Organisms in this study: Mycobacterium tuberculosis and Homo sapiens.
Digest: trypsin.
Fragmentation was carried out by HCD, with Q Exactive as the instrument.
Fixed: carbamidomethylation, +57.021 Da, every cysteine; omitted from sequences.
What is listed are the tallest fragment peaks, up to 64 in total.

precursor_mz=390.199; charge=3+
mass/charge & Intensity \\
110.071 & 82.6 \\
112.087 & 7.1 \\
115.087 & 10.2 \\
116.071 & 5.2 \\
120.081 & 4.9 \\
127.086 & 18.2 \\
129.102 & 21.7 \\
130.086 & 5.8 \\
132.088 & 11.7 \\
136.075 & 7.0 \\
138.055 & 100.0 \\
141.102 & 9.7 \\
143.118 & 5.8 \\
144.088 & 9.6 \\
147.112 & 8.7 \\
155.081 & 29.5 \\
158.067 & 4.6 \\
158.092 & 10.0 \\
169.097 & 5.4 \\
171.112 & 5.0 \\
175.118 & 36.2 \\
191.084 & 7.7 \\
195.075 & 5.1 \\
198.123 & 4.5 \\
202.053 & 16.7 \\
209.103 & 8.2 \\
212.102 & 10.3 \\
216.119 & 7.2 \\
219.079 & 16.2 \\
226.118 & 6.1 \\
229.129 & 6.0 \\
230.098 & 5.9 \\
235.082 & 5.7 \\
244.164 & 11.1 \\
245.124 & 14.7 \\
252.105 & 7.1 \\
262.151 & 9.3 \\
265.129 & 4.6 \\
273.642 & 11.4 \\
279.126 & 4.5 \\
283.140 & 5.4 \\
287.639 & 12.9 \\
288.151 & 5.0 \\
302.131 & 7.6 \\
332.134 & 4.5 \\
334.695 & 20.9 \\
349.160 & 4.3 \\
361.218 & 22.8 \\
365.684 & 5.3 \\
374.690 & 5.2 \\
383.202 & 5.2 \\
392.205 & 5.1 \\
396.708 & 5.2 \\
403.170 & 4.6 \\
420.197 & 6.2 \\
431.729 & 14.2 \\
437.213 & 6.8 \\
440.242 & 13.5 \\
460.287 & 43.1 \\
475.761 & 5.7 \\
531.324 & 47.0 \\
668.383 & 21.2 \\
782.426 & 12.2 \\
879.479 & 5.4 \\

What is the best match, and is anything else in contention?
AM(ox)APNHAVVSR (very high)

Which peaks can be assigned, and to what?
175.118 is y1, 262.151 is y2, 361.218 is y3, 460.287 is y4, 531.324 is y5, 668.383 is y6, 334.695 is y6++, 782.426 is y7, 879.479 is y8, 440.242 is y8++, 475.761 is y9++, 219.079 is b2, 158.092 is y1-NH3, 245.124 is y2-NH3, 383.202 is y7-NH3++, 431.729 is y8-NH3++, 155.081 is b2-CH4SO, 226.118 is b3-CH4SO, 437.213 is b5-CH4SO, 191.084 is a2, 141.102 is internal AP-CO, 143.118 is internal AV-CO, 169.097 is internal AP, 171.112 is internal AV, 209.103 is internal HA, 212.102 is internal PN, 283.140 is internal APN, 349.160 is internal PNH, 420.197 is internal APNH, 110.071 is imm H, 112.087 is imm R-NH3

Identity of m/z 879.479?
m/z 879.479, ion y8, the last 8 residues (PNHAVVSR), charge 1+.

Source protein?
Lactotransferrin (LTF, P02788, Homo sapiens), residues 611 to 621.

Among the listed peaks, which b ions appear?
b2.

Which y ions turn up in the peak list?
y1, y2, y3, y4, y5, y6, y7, y8 and y9.